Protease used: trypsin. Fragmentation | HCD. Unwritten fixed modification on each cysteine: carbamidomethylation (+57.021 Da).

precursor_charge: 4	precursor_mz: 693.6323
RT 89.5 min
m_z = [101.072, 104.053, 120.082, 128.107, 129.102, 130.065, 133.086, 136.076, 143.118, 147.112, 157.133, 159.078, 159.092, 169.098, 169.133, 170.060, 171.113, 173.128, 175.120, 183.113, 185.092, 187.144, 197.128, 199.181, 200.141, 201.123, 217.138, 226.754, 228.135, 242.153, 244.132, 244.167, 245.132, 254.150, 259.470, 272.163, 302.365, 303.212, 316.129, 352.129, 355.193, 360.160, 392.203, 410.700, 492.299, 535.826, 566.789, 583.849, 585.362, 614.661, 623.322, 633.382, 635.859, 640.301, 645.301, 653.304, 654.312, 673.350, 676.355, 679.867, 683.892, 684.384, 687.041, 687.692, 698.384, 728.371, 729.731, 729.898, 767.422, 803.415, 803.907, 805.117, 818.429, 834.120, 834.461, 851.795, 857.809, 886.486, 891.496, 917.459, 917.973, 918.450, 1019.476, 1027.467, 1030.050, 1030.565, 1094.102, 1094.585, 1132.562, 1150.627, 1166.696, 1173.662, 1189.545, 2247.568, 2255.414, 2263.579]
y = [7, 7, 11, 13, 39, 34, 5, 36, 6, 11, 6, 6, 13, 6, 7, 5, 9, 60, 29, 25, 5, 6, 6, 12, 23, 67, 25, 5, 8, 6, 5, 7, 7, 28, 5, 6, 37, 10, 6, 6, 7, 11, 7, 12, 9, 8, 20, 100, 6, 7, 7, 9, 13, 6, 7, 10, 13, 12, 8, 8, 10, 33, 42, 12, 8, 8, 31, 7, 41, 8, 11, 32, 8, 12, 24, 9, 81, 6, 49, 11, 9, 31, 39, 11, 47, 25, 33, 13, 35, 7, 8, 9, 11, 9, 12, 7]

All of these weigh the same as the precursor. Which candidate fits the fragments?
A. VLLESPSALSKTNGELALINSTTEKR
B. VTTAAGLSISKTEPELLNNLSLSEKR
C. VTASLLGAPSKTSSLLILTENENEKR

Chosen: C (VTASLLGAPSKTSSLLILTENENEKR).

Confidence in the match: secure
Annotation: y1 175.120 | y2 303.212 | y8 1019.476 | y9 1132.562 | y9²⁺ 566.789 | y10²⁺ 623.322 | y11²⁺ 679.867 | y18²⁺ 1030.050 | y18³⁺ 687.041 | y20²⁺ 1094.102 | y20³⁺ 729.731 | y21²⁺ 1150.627 | y21³⁺ 767.422 | y22³⁺ 805.117 | y23³⁺ 834.120 | y24³⁺ 857.809 | y25³⁺ 891.496 | b2 201.123 | b3 272.163 | b6 585.362 | b2-H2O 183.113 | b3-H2O 254.150 | b15-H2O²⁺ 698.384 | a2 173.128 | a3 244.167 | LG-CO internal 143.118 | AS internal 159.078 | AP internal 169.098 | LG internal 171.113 | PS internal 185.092 | LGA internal 242.153 | y23³⁺ iso1 834.461